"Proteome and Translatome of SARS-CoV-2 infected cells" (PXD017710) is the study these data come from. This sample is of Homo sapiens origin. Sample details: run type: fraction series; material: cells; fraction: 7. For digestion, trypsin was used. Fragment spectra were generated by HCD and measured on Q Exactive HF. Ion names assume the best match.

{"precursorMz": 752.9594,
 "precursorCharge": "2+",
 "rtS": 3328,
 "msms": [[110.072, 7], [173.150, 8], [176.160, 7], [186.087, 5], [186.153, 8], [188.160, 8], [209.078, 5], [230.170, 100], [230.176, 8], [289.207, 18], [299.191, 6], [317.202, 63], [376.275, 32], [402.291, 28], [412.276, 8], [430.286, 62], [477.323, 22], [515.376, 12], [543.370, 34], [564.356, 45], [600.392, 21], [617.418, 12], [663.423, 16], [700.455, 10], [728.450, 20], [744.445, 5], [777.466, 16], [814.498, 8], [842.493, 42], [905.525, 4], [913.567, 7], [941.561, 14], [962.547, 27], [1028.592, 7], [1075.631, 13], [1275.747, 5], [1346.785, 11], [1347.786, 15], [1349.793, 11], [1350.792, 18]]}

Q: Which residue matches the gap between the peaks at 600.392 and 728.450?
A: Delta = 128.058; match: glutamine (Q) (residue mass 128.059).

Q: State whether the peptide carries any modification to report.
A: Yes, modified as follows: a TMT 6/10/11-plex tag on the N-terminus and a TMT 6/10/11-plex tag on K10.

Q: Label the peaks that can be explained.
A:
m/z 376.275: y1
m/z 477.323: y2
m/z 564.356: y3
m/z 663.423: y4
m/z 777.466: y5
m/z 905.525: y6
m/z 962.547: y7
m/z 1075.631: y8
m/z 317.202: b1
m/z 430.286: b2
m/z 543.370: b3
m/z 600.392: b4
m/z 728.450: b5
m/z 842.493: b6
m/z 941.561: b7
m/z 1028.592: b8
m/z 412.276: b2-H2O
m/z 289.207: a1
m/z 402.291: a2
m/z 515.376: a3
m/z 700.455: a5
m/z 814.498: a6
m/z 913.567: a7
m/z 744.445: p-NH3^2+
m/z 186.087: internal-GQ
m/z 230.170: tag ion

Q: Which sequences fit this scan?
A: [+229.1629]-SLLGQNVSTK[+229.1629] (0.99)

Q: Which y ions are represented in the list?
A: y1, y2, y3, y4, y5, y6, y7 and y8.

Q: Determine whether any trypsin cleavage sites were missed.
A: No site was missed.

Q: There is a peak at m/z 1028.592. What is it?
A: The annotation at m/z 1028.592 is b8, which stands for the first 8 residues (SLLGQNVS), charge 1+.